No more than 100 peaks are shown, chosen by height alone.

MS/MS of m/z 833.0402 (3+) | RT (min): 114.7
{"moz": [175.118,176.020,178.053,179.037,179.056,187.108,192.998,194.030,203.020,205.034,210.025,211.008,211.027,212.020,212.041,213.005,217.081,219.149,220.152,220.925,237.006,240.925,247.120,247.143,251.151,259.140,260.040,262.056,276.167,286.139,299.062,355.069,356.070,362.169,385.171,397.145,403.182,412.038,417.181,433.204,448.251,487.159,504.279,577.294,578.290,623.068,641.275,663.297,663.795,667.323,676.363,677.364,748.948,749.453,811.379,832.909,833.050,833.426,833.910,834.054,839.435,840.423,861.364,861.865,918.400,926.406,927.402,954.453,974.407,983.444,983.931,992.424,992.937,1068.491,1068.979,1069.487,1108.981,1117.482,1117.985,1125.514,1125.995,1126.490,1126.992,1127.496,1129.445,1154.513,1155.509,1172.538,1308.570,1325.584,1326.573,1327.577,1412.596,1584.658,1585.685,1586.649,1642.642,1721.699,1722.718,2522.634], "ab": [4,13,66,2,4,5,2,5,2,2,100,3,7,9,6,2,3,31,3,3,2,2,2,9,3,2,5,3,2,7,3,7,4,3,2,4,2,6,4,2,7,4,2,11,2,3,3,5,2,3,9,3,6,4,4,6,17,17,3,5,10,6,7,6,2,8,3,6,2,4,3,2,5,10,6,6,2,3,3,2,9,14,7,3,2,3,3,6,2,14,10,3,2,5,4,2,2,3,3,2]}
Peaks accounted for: y1 +R (175.118), y2 +T (276.167), y4 +TA (448.251), y5 +E (577.294), y6 +V (676.363), y7 +Y (839.435), y8 +D (954.453), y9 +N (1068.491), y11 +PC[Carbamidomethyl] (1325.584), y11++ (663.297), y14 +SGD (1584.658), y15 +H (1721.699), y15++ (861.364), y17++ +MI (983.444), y20++ +DGL (1125.995), b2 +FV (247.143), b3 +D (362.169), b11 (1172.538), y2-NH3 (259.140), y11-NH3 (1308.570), y17-H2O++ (974.407), y20-NH3++ (1117.482), b11-H2O (1154.513), a2 (219.149), int DGL (286.139), int HSGD (397.145), int ETAT (403.182), int DGLM (417.181), int DPC[Carbamidomethyl]N (487.159), a2 13C (220.152), y11++ 13C (663.795), y6 13C (677.364), y15++ 13C (861.865), y9 13C (1069.487), y20-NH3++ 13C (1117.985), y20++ 13C (1126.490), y20++ 13C2 (1126.992), y20++ 13C3 (1127.496), b11-H2O 13C (1155.509)
Proposed peptide: FVDGLMIHSGDPC[Carbamidomethyl]NDYVETATR, almost certain
Chemical formula: C106H161N29O37S2; Monoisotopic mass: 2496.1050 Da; Precursor error: -2.5 ppm; Intensity explained: 36%; Bonds covered: 14 of 21; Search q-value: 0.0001

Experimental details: The analysed material came from Drosophila melanogaster. Sample details: material: whole adult flies; extract: anti-GFP immunoprecipitate. Digestion protease: trypsin. The instrument in this experiment was Q Exactive.